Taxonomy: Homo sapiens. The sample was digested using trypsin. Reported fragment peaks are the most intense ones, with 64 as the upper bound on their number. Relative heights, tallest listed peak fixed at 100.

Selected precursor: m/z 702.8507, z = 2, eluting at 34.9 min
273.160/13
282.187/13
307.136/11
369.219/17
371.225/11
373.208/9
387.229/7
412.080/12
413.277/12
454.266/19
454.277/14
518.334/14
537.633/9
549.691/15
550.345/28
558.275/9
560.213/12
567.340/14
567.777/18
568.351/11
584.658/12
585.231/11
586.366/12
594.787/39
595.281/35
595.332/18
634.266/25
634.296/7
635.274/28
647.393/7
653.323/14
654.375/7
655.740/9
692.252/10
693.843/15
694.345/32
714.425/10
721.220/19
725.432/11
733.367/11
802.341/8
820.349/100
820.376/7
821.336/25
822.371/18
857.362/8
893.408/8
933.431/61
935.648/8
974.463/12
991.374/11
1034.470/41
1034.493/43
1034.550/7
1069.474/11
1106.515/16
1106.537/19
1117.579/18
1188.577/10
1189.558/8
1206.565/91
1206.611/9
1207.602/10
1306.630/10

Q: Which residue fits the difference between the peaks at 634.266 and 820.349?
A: For a gap of 186.083, the match is tryptophan (W), with residue mass 186.079.

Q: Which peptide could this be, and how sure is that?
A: VVTATLWGEDADK (prob. 0.99)

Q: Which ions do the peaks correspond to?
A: 634.266 is y6, 820.349 is y7, 933.431 is y8, 1034.470 is y9, 1206.565 is y11, 653.323 is y12++, 371.225 is b4, 560.213 is y5-NH3, 802.341 is y7-H2O, 1189.558 is y11-NH3, 594.787 is y11-H2O++, 595.281 is y11-NH3++, 454.266 is b5-H2O, 567.340 is b6-H2O, 693.843 is prec-H2O++, 694.345 is prec-NH3++, 373.208 is VTAT internal

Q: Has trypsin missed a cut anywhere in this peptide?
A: Missed cleavages: none.

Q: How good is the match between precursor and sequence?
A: m/z calculated: 702.8539. Resulting error: -4.6 ppm.